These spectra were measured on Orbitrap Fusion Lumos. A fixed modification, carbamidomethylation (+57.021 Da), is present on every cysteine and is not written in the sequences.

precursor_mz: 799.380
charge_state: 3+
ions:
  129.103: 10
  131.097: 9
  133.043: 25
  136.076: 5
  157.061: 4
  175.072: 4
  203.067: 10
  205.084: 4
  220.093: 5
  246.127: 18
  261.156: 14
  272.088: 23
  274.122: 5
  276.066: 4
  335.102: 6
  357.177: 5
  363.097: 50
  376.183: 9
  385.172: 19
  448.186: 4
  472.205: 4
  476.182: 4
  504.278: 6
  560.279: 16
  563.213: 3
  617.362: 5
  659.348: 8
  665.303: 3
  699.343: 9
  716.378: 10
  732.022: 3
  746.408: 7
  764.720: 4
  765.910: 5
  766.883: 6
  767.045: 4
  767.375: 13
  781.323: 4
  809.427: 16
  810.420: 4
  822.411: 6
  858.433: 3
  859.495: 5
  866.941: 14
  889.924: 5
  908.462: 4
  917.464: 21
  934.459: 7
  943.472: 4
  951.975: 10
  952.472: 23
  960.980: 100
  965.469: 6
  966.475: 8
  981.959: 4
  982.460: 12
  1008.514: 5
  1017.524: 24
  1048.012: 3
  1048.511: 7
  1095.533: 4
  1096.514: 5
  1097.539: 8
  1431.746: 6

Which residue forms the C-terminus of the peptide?
Lysine, symbol K.

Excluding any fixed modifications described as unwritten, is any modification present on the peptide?
No modification to report.

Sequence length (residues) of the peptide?
Peptide length = 21 residues.

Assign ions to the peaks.
129.10 y1-H2O | 133.04 immonium C(cam) | 175.07 a2 | 203.07 b2 | 246.13 int(CI-CO) | 261.16 y2 | 274.12 int(CI) | 276.07 int(DC) | 335.10 a3 | 363.10 b3 | 376.18 y3 | 448.19 a4 | 476.18 b4 | 504.28 y4 | 563.21 b5 | 617.36 y5 | 716.38 y12²⁺ | 732.02 y19³⁺ | 746.41 y6 | 765.91 y13²⁺ | 809.43 y14²⁺ | 858.43 y15-NH3²⁺ | 859.50 y7 | 866.94 y15²⁺ | 908.46 y16-H2O²⁺ | 917.46 y16²⁺ | 951.98 y17-H2O²⁺ | 952.47 y17-NH3²⁺ | 960.98 y17²⁺ | 1008.51 y18-H2O²⁺ | 1017.52 y18²⁺ | 1097.54 y19²⁺ | 1431.75 y12

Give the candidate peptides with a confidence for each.
SDCISTDSVSNNEKIELKDNK
Match probability: 99%
Other candidates: none close